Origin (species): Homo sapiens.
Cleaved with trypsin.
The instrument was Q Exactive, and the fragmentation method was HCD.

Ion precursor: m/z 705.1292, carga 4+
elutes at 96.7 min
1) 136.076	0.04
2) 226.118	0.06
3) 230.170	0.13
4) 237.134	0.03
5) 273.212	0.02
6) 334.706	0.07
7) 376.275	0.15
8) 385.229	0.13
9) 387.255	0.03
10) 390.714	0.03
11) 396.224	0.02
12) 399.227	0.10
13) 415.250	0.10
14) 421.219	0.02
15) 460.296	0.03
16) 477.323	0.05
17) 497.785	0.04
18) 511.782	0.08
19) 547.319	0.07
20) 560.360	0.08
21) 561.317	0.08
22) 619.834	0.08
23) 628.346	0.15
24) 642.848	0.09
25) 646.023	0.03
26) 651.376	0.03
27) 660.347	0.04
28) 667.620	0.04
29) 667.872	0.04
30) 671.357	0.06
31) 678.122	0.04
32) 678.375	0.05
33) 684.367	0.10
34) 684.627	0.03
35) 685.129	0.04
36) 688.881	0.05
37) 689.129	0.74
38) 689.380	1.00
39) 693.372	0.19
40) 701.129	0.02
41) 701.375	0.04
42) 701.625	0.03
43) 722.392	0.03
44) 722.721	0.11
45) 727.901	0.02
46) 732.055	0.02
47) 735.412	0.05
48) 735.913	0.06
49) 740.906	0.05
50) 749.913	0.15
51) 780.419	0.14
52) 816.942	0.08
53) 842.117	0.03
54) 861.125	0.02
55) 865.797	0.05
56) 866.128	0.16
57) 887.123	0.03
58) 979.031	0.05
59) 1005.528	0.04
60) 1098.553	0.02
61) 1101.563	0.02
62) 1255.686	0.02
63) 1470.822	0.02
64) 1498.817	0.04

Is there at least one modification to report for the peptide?
Yes, a TMT 6/10/11-plex tag on the N-terminus, oxidation on M18 and a TMT 6/10/11-plex tag on K20.

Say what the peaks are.
- immonium Y, 136.076
- tag ion, 230.170
- b4^2, 334.706
- y1, 376.275
- a2, 387.255
- b5-NH3^2, 390.714
- b5^2, 399.227
- b2, 415.250
- y2-NH3, 460.296
- y2, 477.323
- b7^2, 511.782
- y3-CH4SO, 560.360
- b8^2, 561.317
- y9-CH4SO^2, 628.346
- b9^2, 642.848
- b15^3, 646.023
- b4-NH3, 651.376
- y9^2, 660.347
- b10-H2O^2, 684.367
- parent-CH4SO^4, 689.129
- parent-CH4SO^4 M+1, 689.380
- b10^2, 693.372
- b17^3, 732.055
- b11-H2O^2, 740.906
- b11^2, 749.913
- b5-NH3, 780.419
- b7-NH3, 1005.528
- y9-CH4SO, 1255.686
- a11, 1470.822
- b11, 1498.817

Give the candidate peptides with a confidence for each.
(+229.16)-GQPREPQVYTLPPSREEM(+15.99)TK(+229.16)
Certainty: almost certain

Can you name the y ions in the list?
y1, y2 and y9.

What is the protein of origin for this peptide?
Immunoglobulin heavy constant gamma 2 (IGHG2, P01859), residues 220 to 239; it is shared, with other genes numbering 1.

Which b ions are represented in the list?
b2, b4, b5, b7, b8, b9, b10, b11, b15 and b17.